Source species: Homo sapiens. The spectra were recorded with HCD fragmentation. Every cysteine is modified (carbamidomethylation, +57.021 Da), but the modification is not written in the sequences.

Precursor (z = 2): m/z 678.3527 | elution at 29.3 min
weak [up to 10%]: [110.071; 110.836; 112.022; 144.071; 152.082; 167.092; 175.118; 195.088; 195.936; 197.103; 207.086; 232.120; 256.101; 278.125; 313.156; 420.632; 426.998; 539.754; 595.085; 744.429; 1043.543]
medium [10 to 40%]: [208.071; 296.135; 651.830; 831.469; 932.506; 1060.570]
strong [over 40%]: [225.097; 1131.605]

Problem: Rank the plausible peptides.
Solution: SHAQTSQIQSIR
How sure: near certain, 99%

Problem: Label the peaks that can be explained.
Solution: y1 = 175.118, y6 = 744.429, y7 = 831.469, y8 = 932.506, y9 = 1060.570, y10 = 1131.605, b2 = 225.097, b3 = 296.135, y9-NH3 = 1043.543, b2-H2O = 207.086, b3-H2O = 278.125, a2 = 197.103, Imm-H = 110.071

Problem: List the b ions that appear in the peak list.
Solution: b2 and b3.